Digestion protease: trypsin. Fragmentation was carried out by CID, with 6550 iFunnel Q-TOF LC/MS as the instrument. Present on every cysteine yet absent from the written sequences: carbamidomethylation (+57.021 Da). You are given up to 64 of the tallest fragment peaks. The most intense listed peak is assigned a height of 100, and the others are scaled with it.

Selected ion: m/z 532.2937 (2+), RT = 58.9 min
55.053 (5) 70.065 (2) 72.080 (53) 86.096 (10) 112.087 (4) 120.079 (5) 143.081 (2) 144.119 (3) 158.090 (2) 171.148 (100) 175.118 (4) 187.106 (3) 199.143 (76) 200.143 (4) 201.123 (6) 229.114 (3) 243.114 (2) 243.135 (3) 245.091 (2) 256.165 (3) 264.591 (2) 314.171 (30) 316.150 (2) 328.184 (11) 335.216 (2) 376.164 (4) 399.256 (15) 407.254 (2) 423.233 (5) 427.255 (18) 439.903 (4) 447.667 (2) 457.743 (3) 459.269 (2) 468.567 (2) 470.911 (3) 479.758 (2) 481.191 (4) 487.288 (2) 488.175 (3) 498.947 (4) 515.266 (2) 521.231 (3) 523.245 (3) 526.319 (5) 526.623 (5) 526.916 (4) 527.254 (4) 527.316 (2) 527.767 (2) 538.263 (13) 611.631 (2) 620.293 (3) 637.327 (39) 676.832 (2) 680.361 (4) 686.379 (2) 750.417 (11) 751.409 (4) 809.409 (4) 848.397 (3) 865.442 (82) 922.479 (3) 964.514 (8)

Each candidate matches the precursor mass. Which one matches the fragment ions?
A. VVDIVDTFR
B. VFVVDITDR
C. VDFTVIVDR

Final answer: A, VVDIVDTFR. Matching the b and y ions to the spectrum gives 11 for A, 2 for B and 2 for C.

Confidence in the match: confident
Ion assignments: Imm-V at 72.080, Imm-L/I at 86.096, Imm-R-NH3 at 112.087, Imm-F at 120.079, y1-NH3 at 158.090, a2 at 171.148, y1 at 175.118, b2 at 199.143, b3 at 314.171, int(VDT) at 316.150, int(VDI) at 328.184, y3 at 423.233, b4 at 427.255, y4-NH3 at 521.231, b5 at 526.319, y4 at 538.263, y5-NH3 at 620.293, y5 at 637.327, y6 at 750.417, y7 at 865.442, y8 at 964.514